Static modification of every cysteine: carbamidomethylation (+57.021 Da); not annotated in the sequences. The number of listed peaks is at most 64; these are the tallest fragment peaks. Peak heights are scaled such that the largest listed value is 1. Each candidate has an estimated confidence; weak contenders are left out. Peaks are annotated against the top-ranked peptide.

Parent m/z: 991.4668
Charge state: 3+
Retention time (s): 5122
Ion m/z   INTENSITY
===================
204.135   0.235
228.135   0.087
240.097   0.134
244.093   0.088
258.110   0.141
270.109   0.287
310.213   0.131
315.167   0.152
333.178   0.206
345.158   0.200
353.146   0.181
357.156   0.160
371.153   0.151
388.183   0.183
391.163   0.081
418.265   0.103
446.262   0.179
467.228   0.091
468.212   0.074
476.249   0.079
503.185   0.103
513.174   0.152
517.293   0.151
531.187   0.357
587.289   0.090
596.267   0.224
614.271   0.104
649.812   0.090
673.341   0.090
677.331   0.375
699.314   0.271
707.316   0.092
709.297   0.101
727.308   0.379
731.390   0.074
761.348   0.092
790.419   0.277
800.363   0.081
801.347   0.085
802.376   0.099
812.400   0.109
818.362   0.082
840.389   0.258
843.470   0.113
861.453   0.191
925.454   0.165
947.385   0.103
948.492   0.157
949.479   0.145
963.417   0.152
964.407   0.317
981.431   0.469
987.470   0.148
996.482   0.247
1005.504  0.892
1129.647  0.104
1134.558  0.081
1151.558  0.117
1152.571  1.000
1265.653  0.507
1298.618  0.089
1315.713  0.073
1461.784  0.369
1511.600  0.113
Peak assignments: 204.135 y2 | 228.135 int LN | 240.097 b2-H2O | 244.093 int NE | 258.110 b2 | 270.109 int PGD | 310.213 int PVI | 315.167 y3-H2O | 333.178 y3 | 345.158 int ALC | 357.156 int CPV | 391.163 int NEF | 446.262 y4 | 467.228 b4-H2O | 468.212 b4-NH3 | 517.293 y5 | 531.187 int PGDTC | 596.267 b5-H2O | 614.271 b5 | 677.331 y6 | 731.390 y14++ | 761.348 b6 | 790.419 y7 | 800.363 b7-H2O | 801.347 b7-NH3 | 818.362 b7 | 861.453 y8 | 948.492 y9 | 963.417 b8-H2O | 964.407 b8-NH3 | 981.431 b8 | 987.470 y19-H2O++ | 996.482 y19++ | 1005.504 y10 | 1134.558 y11-H2O | 1152.571 y11 | 1265.653 y12 | 1461.784 y14 | 1511.600 b13
Peptide candidates:
1) EQLNEFGYPGDTCPVIFGSALCALEGK [high]
Mods: only the fixed ones
Precursor error: +1.8 ppm
Share of listed intensity explained: 72%
Precursor neutral mass: 2971.379 Da
Stretches of unproven order: E1-Q2, L3-E5, P9-C13, P14-V15, G26-K27

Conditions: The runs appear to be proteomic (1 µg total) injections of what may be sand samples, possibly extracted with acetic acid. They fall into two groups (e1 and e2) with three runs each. Protease: trypsin. The method of fragmentation was HCD.